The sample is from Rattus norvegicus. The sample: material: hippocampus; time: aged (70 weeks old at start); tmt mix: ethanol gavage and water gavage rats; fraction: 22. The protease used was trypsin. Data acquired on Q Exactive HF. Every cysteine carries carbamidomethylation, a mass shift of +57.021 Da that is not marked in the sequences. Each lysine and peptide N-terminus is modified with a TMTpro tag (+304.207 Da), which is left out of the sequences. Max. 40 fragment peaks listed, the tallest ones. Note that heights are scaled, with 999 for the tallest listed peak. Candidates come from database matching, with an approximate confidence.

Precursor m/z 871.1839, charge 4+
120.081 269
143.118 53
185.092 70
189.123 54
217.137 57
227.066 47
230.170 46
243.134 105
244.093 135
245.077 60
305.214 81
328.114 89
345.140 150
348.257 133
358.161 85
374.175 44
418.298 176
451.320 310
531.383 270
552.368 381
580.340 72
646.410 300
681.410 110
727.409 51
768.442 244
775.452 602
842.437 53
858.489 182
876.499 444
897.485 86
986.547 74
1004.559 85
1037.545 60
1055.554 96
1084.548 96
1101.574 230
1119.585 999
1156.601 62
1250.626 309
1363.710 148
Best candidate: LIDETQDMLLEMLEDMTTGTESETK
Confidence: 99%
Mods: only the fixed ones
Elemental formula: C134[13C]14H247N29[15N]4O55S3
Calculated mass: 3480.7059 Da
Precursor error: +0.2 ppm
Matched intensity: 85%
Bond coverage: 16 of 24
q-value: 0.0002
Organism: Rattus norvegicus
Measured neutral mass: 3480.706 Da
Fragment annotation: 451.320 y1, 552.368 y2, 681.410 y3, 768.442 y4, 897.485 y5, 1055.554 y7, 1156.601 y8, 418.298 b1, 531.383 b2, 646.410 b3, 775.452 b4, 876.499 b5, 1004.559 b6, 1119.585 b7, 1250.626 b8, 1363.710 b9, 1037.545 y7-H2O, 858.489 b5-H2O, 986.547 b6-H2O, 1101.574 b7-H2O, 227.066 internal DE-H2O, 243.134 internal LE, 244.093 internal QD, 245.077 internal DE, 345.140 internal TQD, 358.161 internal IDE, 374.175 internal LEM, 305.214 cleaved tag